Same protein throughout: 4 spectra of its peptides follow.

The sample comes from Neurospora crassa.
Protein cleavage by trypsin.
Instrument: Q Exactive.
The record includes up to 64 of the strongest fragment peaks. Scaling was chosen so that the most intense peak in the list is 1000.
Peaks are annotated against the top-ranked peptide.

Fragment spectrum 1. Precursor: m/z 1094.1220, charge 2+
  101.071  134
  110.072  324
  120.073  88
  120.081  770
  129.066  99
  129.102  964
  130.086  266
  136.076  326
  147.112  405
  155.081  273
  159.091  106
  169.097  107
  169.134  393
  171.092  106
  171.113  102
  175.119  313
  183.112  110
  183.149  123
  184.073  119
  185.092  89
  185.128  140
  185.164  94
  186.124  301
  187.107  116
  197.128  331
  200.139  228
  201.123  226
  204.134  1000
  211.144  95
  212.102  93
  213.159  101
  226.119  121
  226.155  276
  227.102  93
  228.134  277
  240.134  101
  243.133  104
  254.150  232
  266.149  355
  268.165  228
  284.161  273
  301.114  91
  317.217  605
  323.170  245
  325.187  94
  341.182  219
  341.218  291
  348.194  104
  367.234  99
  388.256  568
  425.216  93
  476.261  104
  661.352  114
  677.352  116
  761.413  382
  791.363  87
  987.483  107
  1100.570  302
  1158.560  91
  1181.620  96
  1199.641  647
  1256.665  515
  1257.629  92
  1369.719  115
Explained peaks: 147.11 y1 +K | 204.13 y2 +G | 317.22 y3 +L | 388.26 y4 +A | 791.36 b7 | 987.48 b9 +PV | 1100.57 b10 +L | 1199.64 b11 +V | 1256.67 b12 +G | 677.35 b13++ +P | 129.10 y1-H2O | 130.09 y1-NH3 | 186.12 y2-H2O | 187.11 y2-NH3 | 1181.62 b11-H2O | 761.41 b15-H2O++ | 254.15 int VGP | 266.15 int PVS-H2O | 284.16 int PVS | 341.18 int GPVS | 367.23 int LVGP | 120.08 imm(F)
Best candidate: EAGFQ[Deamidated]TRPVLVGPVSFLALGK
Conf.: 0.85
Also possible: something unlisted (0.15)

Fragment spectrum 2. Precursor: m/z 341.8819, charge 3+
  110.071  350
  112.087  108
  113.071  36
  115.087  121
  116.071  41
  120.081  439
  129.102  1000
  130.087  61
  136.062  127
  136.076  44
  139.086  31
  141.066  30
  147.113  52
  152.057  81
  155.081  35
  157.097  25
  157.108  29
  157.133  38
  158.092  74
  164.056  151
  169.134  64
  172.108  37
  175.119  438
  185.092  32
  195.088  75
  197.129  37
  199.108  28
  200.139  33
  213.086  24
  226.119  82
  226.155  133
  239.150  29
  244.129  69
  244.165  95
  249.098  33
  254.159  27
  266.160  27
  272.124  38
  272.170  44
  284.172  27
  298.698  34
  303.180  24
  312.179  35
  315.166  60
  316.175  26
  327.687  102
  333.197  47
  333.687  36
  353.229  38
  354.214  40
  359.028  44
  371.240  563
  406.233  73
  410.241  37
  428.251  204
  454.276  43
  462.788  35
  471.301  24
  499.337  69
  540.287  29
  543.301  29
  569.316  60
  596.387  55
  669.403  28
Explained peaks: 175.12 y1 +R | 371.24 y3 +PV | 499.34 y4 +K | 596.39 y5 +P | 298.70 y5++ | 428.25 b4 | 157.11 y1-H2O | 158.09 y1-NH3 | 353.23 y3-H2O | 354.21 y3-NH3 | 410.24 b4-H2O | 157.13 a2 | 315.17 int AKD | 112.09 imm(R-NH3)
Best candidate: LAKDPKPVR
Conf.: 0.85
Also possible: something unlisted (0.15)

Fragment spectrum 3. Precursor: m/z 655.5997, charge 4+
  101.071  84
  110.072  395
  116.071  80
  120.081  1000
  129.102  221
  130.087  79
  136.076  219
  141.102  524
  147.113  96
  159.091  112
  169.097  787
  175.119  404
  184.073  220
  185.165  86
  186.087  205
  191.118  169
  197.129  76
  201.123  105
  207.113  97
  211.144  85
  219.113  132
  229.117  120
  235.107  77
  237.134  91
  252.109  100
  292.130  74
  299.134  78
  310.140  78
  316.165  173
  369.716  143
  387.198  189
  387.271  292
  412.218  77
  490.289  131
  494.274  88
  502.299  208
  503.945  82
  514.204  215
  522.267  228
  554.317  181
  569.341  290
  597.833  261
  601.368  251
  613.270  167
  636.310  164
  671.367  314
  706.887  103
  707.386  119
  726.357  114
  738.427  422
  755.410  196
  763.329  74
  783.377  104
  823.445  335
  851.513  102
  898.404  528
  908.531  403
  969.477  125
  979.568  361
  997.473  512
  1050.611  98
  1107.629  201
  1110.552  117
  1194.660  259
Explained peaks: 175.12 y1 +R | 387.27 y3 +LV | 502.30 y4 +D | 601.37 y5 +V | 738.43 y6 +H | 369.72 y6++ | 851.51 y7 +L | 908.53 y8 +G | 979.57 y9 +A | 490.29 y9++ | 1050.61 y10 +A | 1107.63 y11 +G | 554.32 y11++ | 1194.66 y12 +S | 597.83 y12++ | 671.37 y13++ +F | 706.89 y14++ +A | 755.41 y15++ +P | 503.95 y15+++ | 522.27 b5 | 636.31 b6 +N | 783.38 b7 +F | 898.40 b8 +D | 997.47 b9 +V | 1110.55 b10 +L | 494.27 a5 | 969.48 a9 | 141.10 int PA-CO | 169.10 int PA | 191.12 int AF-CO | 201.12 int DI-CO | 207.11 int FS-CO | 211.14 int LP | 219.11 int AF | 229.12 int DI | 235.11 int FS | 237.13 int VH | 252.11 int HN | 292.13 int FSG | 316.17 int PAF | 514.20 int HNFD | 110.07 imm(H) | 120.08 imm(F) | 707.39 y14++ isotope
Best candidate: GDIVHNFDVLPAFSGAAGLHVDLVR
Conf.: 0.99
Also possible: none in contention

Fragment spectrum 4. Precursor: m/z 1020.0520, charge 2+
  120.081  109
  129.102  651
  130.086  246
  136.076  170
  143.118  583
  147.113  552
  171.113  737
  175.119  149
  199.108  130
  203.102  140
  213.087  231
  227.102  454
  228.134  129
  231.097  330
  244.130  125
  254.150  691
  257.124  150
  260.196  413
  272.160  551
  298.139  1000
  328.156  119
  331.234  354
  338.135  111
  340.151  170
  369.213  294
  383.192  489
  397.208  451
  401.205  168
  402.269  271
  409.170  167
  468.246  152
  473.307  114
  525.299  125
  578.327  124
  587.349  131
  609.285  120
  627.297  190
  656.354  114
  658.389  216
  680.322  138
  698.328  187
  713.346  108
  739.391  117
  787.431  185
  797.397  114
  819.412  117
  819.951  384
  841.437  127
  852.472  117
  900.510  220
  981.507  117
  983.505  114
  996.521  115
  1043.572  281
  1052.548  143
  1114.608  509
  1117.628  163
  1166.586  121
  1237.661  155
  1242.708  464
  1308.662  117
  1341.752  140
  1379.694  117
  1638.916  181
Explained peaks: 147.11 y1 +K | 260.20 y2 +I | 331.23 y3 +A | 402.27 y4 +A | 473.31 y5 +A | 587.35 y6 +N | 658.39 y7 +A | 787.43 y8 +E | 900.51 y9 +L | 1043.57 y10 +E[Methyl] | 1114.61 y11 +A | 1242.71 y12 +K | 1341.75 y13 +V | 1638.92 y16 +PEA | 819.95 y16++ | 171.11 b2 +AV | 272.16 b3 +T | 401.21 b4 +E | 627.30 b6 +PE | 698.33 b7 +A | 797.40 b8 +V | 996.52 b10 +KA | 819.41 b16++ | 129.10 y1-H2O | 130.09 y1-NH3 | 254.15 b3-H2O | 383.19 b4-H2O | 609.29 b6-H2O | 680.32 b7-H2O | 143.12 a2 | 199.11 int EP-CO | 203.10 int TE-CO | 213.09 int TE-H2O | 227.10 int EP | 231.10 int TE | 257.12 int ANA | 298.14 int PEA | 397.21 int PEAV | 525.30 int PEAVK
Best candidate: AVTEPEAVKAE[Methyl]LEANAAAIK
Conf.: 0.90
Also possible: none in contention

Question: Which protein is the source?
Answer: 5-methyltetrahydropteroyltriglutamate--homocysteine S-methyltransferase (met-8, Q1K5P6).

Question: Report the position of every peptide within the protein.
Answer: LAKDPKPVR (136-144), EAGFQTRPVLVGPVSFLALGK (151-171), GDIVHNFDVLPAFSGAAGLHVDLVR (249-273), AVTEPEAVKAELEANAAAIK (370-389).

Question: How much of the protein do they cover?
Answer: Coverage by residue: 75 of 769 (10%).